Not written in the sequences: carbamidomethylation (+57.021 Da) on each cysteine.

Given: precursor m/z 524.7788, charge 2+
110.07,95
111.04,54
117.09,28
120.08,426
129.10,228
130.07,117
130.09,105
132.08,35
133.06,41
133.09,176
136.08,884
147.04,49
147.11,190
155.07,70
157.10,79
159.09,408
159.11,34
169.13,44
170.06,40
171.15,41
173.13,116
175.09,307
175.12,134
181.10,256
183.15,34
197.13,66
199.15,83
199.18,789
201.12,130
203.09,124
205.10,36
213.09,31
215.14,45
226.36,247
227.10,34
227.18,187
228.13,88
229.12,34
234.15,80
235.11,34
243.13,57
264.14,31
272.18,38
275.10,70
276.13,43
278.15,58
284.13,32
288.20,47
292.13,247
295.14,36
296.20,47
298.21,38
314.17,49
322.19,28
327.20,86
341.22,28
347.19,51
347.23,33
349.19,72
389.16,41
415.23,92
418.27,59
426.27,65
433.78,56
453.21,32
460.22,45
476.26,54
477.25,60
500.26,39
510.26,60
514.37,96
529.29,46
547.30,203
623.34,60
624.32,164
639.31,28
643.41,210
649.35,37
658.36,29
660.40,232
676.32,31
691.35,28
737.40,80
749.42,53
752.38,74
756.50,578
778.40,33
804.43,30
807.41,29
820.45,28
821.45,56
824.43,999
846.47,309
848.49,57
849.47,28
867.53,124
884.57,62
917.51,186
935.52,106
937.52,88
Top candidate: MAWLEALSK
Est. probability: 0.99
Modifications: none
Calculated mass: 1047.5423 Da
Matched intensity: 24%
Backbone bonds with an ion: 8 of 8
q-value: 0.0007
Taxon: Homo sapiens
Measured neutral mass: 1047.543 Da
Fragment matches:
| m/z | ion |
|---|---|
| 159.09 | immonium W |
| 846.47 | y7 |
| 175.09 | a2 |
| 660.40 | y6 |
| 129.10 | y1-H2O |
| 547.30 | y5 |
| 147.11 | y1 |
| 917.51 | y8 |
| 201.12 | y4-NH3++ |
| 203.09 | b2 |
| 130.09 | y1-NH3 |
| 415.23 | y7-NH3++ |
| 234.15 | y2 |
| 418.27 | y4 |
| 314.17 | LEA internal |
| 529.29 | y5-H2O |
| 389.16 | b3 |
| 347.23 | y3 |
| 322.19 | y6-NH3++ |

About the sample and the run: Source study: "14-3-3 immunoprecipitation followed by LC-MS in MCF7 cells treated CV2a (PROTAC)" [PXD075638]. Biological source: Homo sapiens. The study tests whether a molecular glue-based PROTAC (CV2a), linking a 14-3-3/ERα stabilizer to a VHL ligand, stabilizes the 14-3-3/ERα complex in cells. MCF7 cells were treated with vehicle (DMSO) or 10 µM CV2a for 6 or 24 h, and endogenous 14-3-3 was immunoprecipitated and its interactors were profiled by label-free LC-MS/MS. Sample conditions: strain: MCF7; material: cells; extract: pan-14-3-3 immunoprecipitation. Protein cleavage by trypsin. Recorded with HCD fragmentation (instrument: Orbitrap Exploris 480).